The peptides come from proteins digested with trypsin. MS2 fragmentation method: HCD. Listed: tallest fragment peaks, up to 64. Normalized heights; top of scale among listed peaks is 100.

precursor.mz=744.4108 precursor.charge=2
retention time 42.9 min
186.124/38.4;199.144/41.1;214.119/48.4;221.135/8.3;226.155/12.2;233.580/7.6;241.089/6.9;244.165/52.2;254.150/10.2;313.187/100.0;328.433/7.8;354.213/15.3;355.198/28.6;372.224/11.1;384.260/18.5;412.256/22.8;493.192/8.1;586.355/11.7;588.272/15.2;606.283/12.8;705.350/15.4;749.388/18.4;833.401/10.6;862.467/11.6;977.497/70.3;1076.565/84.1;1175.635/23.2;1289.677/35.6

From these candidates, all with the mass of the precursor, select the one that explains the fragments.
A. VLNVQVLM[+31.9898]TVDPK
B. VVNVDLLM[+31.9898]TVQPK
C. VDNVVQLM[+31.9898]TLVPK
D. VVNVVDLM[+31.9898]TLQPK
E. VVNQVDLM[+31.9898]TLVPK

VVNVVDLM[+31.9898]TLQPK, option D. Match counts for b and y ions: 1 for A, 8 for B, 1 for C, 12 for D and 5 for E.

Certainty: 90%
Peak annotations: {"b3": 313.187, "y9": 1076.565, "y8": 977.497, "y2": 244.165, "int(VN)": 214.119, "b2": 199.144, "int(VN-CO)": 186.124, "y11": 1289.677, "y3-NH3": 355.198, "y10": 1175.635, "b4": 412.256, "a4": 384.260, "y6": 749.388, "y3-H2O": 354.213, "y2-H2O": 226.155, "y5": 586.355, "y7": 862.467, "y3": 372.224}